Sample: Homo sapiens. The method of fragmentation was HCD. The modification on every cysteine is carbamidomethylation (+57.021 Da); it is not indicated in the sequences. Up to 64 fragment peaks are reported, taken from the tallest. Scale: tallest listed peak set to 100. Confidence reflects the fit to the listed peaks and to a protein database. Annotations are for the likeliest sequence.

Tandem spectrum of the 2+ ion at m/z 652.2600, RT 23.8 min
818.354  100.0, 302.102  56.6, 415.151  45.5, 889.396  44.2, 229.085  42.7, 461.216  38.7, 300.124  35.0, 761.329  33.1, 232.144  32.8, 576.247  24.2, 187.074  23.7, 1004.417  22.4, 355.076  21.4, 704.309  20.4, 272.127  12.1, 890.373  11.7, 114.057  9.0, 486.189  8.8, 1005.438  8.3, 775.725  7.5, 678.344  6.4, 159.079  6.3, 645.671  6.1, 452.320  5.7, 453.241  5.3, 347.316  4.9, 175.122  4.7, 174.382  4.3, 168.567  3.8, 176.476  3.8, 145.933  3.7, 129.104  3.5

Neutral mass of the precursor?
1302.505 Da, from (m/z − 1.00728) × 2.

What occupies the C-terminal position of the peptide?
R, arginine.

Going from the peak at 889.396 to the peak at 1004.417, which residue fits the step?
They sit 115.021 apart, and that matches aspartate (D) (residue mass 115.027).

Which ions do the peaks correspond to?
[(175.122, "y1 +R"), (232.144, "y2 +G"), (461.216, "y5 +GGD"), (576.247, "y6 +D"), (704.309, "y8 +GA"), (761.329, "y9 +G"), (818.354, "y10 +G"), (889.396, "y11 +A"), (1004.417, "y12 +D"), (114.057, "b1 +[Acetyl]-A"), (229.085, "b2 +D"), (300.124, "b3 +A"), (415.151, "b4 +D"), (486.189, "b5 +A"), (272.127, "a3"), (159.079, "internal DA-28"), (187.074, "internal DA"), (302.102, "internal DAD")]

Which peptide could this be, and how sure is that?
[Acetyl]-ADADAGGGADGGDGR
Reliability: high

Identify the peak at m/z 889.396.
It is y11 at m/z 889.396: the last 11 residues (AGGGADGGDGR), charge 1+.

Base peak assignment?
m/z 818.354 is y10: the last 10 residues (GGGADGGDGR), charge 1+.

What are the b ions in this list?
b1, b2, b3, b4 and b5.